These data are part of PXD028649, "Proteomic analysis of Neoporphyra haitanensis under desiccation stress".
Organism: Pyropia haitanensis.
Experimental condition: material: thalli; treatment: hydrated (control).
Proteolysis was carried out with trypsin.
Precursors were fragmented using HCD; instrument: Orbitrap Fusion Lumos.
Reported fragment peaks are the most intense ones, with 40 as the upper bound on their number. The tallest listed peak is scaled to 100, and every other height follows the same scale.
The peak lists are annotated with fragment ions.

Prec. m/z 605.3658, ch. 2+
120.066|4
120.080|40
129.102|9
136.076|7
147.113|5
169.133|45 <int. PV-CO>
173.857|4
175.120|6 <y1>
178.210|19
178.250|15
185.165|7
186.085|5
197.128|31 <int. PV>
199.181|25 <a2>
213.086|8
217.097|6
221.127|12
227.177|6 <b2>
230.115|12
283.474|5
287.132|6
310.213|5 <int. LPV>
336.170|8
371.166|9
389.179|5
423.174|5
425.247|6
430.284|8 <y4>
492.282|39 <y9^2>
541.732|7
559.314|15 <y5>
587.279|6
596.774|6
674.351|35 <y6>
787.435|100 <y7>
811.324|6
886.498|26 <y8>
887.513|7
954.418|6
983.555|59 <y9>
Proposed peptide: LLPVLDELAAR
ID confidence: high, 99%
Modified residues: none; Formula: C55H96N14O16; Error: +3.4 ppm; Share of listed intensity explained: 63%; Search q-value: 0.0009; Neutral mass: 1208.717 Da; Peptide ends: one end was not made by the enzyme